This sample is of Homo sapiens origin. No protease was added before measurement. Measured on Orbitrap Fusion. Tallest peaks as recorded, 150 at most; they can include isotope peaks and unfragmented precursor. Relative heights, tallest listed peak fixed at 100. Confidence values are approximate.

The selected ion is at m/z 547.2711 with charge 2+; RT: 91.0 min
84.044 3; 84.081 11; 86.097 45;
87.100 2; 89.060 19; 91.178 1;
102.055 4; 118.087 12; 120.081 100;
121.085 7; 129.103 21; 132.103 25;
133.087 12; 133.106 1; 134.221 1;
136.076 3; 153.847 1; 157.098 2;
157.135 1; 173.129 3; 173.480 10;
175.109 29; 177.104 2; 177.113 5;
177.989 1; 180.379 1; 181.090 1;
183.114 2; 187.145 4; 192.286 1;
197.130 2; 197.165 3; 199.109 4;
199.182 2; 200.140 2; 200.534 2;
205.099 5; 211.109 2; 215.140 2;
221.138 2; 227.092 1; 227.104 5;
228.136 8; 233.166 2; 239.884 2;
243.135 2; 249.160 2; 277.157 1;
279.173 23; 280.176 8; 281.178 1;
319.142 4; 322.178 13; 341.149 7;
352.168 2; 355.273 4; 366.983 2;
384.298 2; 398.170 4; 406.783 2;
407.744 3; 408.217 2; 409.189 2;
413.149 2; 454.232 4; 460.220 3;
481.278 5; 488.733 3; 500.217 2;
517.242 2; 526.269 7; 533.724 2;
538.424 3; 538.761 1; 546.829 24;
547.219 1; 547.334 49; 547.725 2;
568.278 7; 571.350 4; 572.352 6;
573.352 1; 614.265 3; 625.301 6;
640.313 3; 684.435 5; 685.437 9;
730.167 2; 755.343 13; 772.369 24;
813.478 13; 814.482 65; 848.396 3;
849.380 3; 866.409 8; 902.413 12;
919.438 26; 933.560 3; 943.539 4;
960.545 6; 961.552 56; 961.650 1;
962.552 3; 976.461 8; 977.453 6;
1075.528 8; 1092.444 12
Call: INPENGFFGV
Match confidence: almost certain
Cleavages seen: 7 of 9; Residues whose order the peaks leave open: I1-N2, P3-E4
Peak assignments:
118.087 y1
175.109 y2
322.178 y3
526.269 y5
640.313 y6
866.409 y8
228.136 b2
454.232 b4
568.278 b5
625.301 b6
772.369 b7
919.438 b8
976.461 b9
157.098 y2-H2O
848.396 y8-H2O
849.380 y8-NH3
211.109 b2-NH3
755.343 b7-NH3
902.413 b8-NH3
200.140 a2
538.761 p-NH3^2
177.104 internal GF-CO
199.109 internal PE-CO
205.099 internal GF
227.104 internal PE
319.142 internal NGF
341.149 internal NPE
352.168 internal GFF
398.170 internal PENG
409.189 internal GFFG
84.044 immonium E-H2O
86.097 immonium L/I
102.055 immonium E
120.081 immonium F
87.100 immonium L/I iso1
121.085 immonium F iso1
Another precursor seems to contribute: KLLSEIEFL (2+), giving y1 132.103, y2 279.173, b3 355.273, y3 408.217, b5 571.350, b6 684.435, b7 813.478, b8 960.545